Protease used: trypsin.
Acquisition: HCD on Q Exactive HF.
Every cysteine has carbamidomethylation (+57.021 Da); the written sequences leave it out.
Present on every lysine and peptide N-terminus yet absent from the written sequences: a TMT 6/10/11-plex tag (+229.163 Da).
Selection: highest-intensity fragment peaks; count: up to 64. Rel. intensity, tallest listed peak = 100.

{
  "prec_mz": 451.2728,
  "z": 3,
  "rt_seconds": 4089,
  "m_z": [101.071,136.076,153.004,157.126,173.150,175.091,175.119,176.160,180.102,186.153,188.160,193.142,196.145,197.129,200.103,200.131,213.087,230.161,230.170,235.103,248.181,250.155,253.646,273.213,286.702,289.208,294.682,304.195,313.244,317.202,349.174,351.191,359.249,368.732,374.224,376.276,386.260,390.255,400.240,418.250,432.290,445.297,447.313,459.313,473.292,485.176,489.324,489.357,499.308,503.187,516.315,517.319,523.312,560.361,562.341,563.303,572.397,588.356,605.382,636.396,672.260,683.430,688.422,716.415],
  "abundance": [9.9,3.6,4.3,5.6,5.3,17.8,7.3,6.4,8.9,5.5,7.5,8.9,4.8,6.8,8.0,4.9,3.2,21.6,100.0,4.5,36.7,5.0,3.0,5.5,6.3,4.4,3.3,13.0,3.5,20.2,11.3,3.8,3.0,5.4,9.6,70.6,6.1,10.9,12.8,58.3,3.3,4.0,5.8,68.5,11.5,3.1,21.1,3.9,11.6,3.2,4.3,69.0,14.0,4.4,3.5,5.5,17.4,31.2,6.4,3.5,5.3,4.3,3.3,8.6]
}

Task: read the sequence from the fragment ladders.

Precursor neutral mass is 1350.797 Da (m/z 451.2728, charge state 3+).

From the C-terminus, the y series, with water plus one proton (19.018) as its origin:
y1 376.276: +357.258 = K(+229.16)
y2 523.312: +147.036 = M(+15.99)
y3 636.396: +113.084 = L/I
Mass difference, last y ion to MH+: 715.41 = a stretch of undetermined residues

b series, N-terminal residue first, counted from a proton (1.007):
b1 317.202: +316.195 = S with the terminal +229.16
b2 418.250: +101.048 = T
b3 517.319: +99.069 = V
b4 588.356: +71.037 = A
b5 716.415: +128.059 = Q
Whole peptide (MH+, less water) minus the last b ion: 617.38 = a stretch of undetermined residues

Match: STVAQLM(ox)K, calculated mass 1350.795 Da. Caveat: nothing in these steps tells L from I.

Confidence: 99%
Assigned peaks: 230.17 -> tag ion | 376.28 -> y1 | 517.32 -> b3 | 459.31 -> y2-CH4SO | 418.25 -> b2 | 588.36 -> b4 | 489.32 -> a3 | 317.20 -> b1 | 572.40 -> y3-CH4SO | 523.31 -> y2 | 400.24 -> b2-H2O | 499.31 -> b3-H2O | 390.26 -> a2 | 101.07 -> immonium Q | 716.42 -> b5 | 200.10 -> internal-AQ | 560.36 -> a4 | 289.21 -> a1 | 636.40 -> y3 | 688.42 -> a5 | 359.25 -> y1-NH3 | 253.65 -> y2-NH3^2